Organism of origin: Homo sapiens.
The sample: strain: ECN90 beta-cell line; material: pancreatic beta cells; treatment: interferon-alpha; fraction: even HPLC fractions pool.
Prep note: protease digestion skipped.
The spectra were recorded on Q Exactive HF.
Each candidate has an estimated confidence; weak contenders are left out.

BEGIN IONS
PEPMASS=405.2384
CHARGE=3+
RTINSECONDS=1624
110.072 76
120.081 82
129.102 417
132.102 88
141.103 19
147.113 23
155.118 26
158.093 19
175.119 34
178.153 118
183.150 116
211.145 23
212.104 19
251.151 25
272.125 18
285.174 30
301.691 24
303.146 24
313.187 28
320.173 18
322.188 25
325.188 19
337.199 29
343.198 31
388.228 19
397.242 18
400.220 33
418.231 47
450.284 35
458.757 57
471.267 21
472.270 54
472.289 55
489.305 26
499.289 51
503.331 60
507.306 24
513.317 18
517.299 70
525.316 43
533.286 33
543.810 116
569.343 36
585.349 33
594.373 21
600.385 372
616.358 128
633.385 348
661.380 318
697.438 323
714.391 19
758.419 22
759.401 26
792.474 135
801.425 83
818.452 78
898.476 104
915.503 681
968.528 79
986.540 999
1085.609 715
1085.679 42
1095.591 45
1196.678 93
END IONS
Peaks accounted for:
986.540  y9
1085.609  y10
915.503  y8
898.476  y8-NH3
801.425  y7-NH3
968.528  y9-H2O
818.452  y7
175.119  y1
585.349  y5-NH3
301.691  y5++
211.145  b2-NH3
714.391  y6-NH3
158.093  y1-NH3
141.103  b3-H2O++
Best match: KVAPSELARSR
Est. probability: 0.99
Other possibilities: none found
Modified residues: none | Mass error: -0.4 ppm | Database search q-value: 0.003 | Taxon: Homo sapiens | Measured neutral mass: 1212.693 Da | Order not fixed by the main ion series: S5-E6, L7-S10